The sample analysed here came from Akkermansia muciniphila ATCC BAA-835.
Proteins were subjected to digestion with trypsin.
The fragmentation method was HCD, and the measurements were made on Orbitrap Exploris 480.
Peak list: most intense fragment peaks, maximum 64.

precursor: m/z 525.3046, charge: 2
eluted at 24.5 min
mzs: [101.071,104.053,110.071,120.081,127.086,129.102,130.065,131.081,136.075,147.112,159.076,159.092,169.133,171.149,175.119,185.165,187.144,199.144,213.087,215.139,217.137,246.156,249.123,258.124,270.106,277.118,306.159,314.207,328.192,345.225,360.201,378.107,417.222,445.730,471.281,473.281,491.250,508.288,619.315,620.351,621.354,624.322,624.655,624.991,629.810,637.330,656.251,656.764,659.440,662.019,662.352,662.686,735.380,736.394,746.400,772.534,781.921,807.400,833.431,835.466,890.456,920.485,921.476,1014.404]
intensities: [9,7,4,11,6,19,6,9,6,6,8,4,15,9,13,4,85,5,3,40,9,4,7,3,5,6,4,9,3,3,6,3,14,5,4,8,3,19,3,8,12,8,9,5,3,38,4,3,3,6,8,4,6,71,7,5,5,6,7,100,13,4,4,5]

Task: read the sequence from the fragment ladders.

Precursor m/z 525.3046, charge 2+, neutral mass 1048.595 Da.

From a start of water plus a proton (19.018), the y ions read from the C-terminal end:
y1 175.119: +156.101 = R
y2 246.156: +71.037 = A
y3 345.225: +99.069 = V
y4 508.288: +163.063 = Y
y5 637.330: +129.042 = E
y6 736.394: +99.064 = V
y7 835.466: +99.072 = V
Last y ion to whole peptide (MH+): 214.14 = a gap (could be L/I + T, in either order)

We read the b series from the N-terminus, starting from a proton (1.007):
b2 215.139: +214.132 = a gap (could be L/I + T, in either order)
b3 314.207: +99.068 = V

These steps get as far as <gap 214.132>VVEYVAR, leaving the gaps open.

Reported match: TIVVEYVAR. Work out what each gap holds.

TI accounts for the 214.132 gap (calc. 214.132).
Total: 1048.592 Da calculated, 1048.595 Da from the precursor.

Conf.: 0.99
Peaks accounted for: 835.47 y7; 187.14 a2; 736.39 y6; 215.14 b2; 637.33 y5; 508.29 y4; 175.12 y1; 171.15 internal VV-CO; 314.21 b3; 136.08 immonium Y; 199.14 internal VV; 246.16 y2; 491.25 internal VVEY; 345.23 y3; 619.32 y5-H2O
Another precursor seems to contribute: SAGPDFLNAR, 2+, precursor 524.26. Ions: 159.08 b2; 360.20 y3; 473.28 y4; 620.35 y5; 735.38 y6